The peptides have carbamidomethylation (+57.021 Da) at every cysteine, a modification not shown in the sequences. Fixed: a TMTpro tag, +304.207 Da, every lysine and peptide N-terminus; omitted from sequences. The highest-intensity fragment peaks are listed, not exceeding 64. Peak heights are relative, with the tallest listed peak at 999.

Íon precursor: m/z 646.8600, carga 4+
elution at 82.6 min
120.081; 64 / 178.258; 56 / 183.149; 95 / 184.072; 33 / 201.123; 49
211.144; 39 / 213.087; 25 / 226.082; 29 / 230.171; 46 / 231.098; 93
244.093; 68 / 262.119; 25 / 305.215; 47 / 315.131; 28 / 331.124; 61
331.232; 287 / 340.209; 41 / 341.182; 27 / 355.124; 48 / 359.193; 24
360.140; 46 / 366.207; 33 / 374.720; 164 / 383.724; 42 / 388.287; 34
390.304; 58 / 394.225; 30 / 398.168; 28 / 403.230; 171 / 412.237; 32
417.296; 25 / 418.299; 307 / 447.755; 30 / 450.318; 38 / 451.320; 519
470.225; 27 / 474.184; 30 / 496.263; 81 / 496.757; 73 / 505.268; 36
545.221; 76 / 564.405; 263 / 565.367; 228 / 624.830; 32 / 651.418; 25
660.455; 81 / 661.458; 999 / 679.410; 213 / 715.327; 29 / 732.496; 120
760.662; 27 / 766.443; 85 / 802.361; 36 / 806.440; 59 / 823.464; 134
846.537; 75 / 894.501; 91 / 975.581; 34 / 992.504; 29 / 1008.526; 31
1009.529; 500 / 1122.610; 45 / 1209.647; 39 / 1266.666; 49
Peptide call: IFNSGADLSGITEENAPLK
ID confidence: 99%
Alternative assignments: -
Formula: C102[13C]14H188N24[15N]4O37 | Matched intensity: 78% | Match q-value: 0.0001 | Measured neutral mass: 2583.411 Da
Fragment assignments:
ion	m/z
immonium F	120.081
PL-CO internal	183.149
LS internal	201.123
PL internal	211.144
TE-H2O internal	213.087
EN-H2O internal	226.082
TE internal	231.098
EN internal	244.093
FN internal	262.119
cleaved tag	305.215
ENA internal	315.131
SGAD internal	331.124
y3++	331.232
SGIT internal	359.193
TEE internal	360.140
a1+	390.304
b1+	418.299
y1+	451.320
TEEN internal	474.184
y2+	564.405
b2+	565.367
a3+	651.418
y3+	661.458
b3+	679.410
y4+	732.496
b4+	766.443
b5-NH3+	806.440
b5+	823.464
y5+	846.537
b6+	894.501
y6+	975.581
b7-NH3+	992.504
b7+	1009.529
b8+	1122.610
b9+	1209.647
b10+	1266.666

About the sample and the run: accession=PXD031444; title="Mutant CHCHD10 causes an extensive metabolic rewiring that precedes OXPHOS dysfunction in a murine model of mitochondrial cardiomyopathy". The sample is from Mus musculus. Experimental condition: material: heart. Protein cleavage by trypsin. Acquisition details: instrument Orbitrap Fusion Lumos, fragmentation HCD.